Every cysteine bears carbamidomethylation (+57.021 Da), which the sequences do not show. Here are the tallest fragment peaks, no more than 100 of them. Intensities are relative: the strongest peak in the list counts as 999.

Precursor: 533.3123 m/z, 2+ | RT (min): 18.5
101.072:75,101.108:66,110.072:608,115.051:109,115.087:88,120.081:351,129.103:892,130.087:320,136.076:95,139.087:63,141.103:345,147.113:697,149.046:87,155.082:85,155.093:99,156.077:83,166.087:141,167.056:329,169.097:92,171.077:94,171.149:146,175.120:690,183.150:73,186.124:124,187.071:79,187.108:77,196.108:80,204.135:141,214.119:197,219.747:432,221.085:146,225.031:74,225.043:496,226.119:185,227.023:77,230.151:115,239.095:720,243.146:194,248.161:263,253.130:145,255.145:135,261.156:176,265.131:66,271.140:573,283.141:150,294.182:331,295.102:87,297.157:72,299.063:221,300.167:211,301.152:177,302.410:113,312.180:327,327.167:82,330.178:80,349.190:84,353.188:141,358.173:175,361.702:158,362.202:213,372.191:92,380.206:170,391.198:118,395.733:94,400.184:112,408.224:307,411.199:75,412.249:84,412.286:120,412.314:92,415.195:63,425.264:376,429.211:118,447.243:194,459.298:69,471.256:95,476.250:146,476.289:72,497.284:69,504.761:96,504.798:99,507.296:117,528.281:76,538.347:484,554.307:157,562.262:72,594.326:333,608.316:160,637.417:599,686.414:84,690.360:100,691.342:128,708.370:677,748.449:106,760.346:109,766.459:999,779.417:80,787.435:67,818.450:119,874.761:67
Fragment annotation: 175.120 [y1], 312.180 [y2], 425.264 [y3], 538.347 [y4], 637.417 [y5], 766.459 [y6], 504.798 [y7++], 300.167 [b2], 429.211 [b3], 528.281 [b4], 748.449 [y6-H2O], 283.141 [b2-NH3], 411.199 [b3-H2O], 471.256 [K(gg)EV internal], 110.072 [Imm-H]
Hits:
#1 GK(gg)EVIIHR (firm)
PTMs: a diglycine remnant of ubiquitin on K2; Molecular formula: C46H80N16O13; Cleavages seen: 7 of 7; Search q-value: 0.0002; Source protein: Selenoprotein N (SELENON, Q9NZV5); Protein positions: 247-254; Neutral mass: 1064.610 Da; Residues the ladder does not order: none

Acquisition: The sample was taken from Homo sapiens. Sample conditions: strain: U2OS; material: cells; treatment: MG132 (proteasome inhibitor); dose: 10 µM; time: 4 h; medium: DMEM with 10% fetal bovine serum; extract: diGly (K-ε-GG) antibody enrichment; fraction: pool P1. The peptides come from proteins digested with trypsin. The mass spectrometer used was Q Exactive, with HCD as the fragmentation method.